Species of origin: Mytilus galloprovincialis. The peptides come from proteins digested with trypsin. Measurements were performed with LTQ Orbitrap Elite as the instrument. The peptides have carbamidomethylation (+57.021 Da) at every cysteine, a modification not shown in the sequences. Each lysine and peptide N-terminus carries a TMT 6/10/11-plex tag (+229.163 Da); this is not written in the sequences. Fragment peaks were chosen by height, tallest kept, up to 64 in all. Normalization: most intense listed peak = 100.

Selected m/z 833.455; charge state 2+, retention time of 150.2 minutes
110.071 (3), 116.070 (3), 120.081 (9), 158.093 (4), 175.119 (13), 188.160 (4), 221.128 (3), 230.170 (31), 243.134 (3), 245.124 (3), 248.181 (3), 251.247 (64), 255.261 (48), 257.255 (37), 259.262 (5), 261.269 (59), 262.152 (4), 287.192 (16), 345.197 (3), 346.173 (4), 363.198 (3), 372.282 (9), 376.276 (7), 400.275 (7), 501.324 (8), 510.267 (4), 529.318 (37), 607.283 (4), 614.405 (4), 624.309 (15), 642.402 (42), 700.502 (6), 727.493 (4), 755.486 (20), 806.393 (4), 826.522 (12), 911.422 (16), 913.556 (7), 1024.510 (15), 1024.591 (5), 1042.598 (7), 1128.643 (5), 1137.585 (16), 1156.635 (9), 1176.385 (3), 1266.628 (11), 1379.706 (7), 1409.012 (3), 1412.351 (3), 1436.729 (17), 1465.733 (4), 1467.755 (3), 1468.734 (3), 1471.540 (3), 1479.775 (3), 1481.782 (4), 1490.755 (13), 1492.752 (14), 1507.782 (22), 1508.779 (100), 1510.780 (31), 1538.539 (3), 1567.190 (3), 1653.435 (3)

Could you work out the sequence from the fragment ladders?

Precursor m/z = 833.455, charge = 2+, neutral mass = 1664.895 Da.

y ladder (C-terminus first), start = water + proton (19.018):
y1 175.119: +156.101 = R
y2 262.152: +87.033 = S
y3 363.198: +101.046 = T
y4 510.267: +147.069 = F
y5 624.309: +114.042 = N
y 911.422: +287.113 = a gap (could be T + W, in either order)
y 1024.510: +113.088 = L/I
y 1137.585: +113.075 = L/I
y 1266.628: +129.043 = E
y 1379.706: +113.078 = L/I
Last y -> MH+ (whole peptide): 286.20 = G with the terminal +229.16

Reading from the N-terminal end, the b series starts at a proton (1.007):
b1 287.192: +286.185 = G with the terminal +229.16
b2 400.275: +113.083 = L/I
b3 529.318: +129.043 = E
b4 642.402: +113.084 = L/I
b5 755.486: +113.084 = L/I
b6 826.522: +71.036 = A
b7 913.556: +87.034 = S
b8 1042.598: +129.042 = E
b9 1156.635: +114.037 = N

Calculated mass 1664.894 Da; matched peptide GLELIASENFTSR. Telling L from I takes more than these masses.

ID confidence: 99%
Fragment matches: {"175.119": "y1", "262.152": "y2", "363.198": "y3", "510.267": "y4", "624.309": "y5", "911.422": "y8", "1024.510": "y9", "1137.585": "y10", "1266.628": "y11", "1379.706": "y12", "287.192": "b1", "400.275": "b2", "529.318": "b3", "642.402": "b4", "755.486": "b5", "826.522": "b6", "913.556": "b7", "1042.598": "b8", "1156.635": "b9", "158.093": "y1-NH3", "245.124": "y2-NH3", "346.173": "y3-NH3", "607.283": "y5-NH3", "1024.591": "b8-H2O", "372.282": "a2", "501.324": "a3", "614.405": "a4", "727.493": "a5", "1128.643": "a9", "120.081": "F immonium", "230.170": "tag ion"}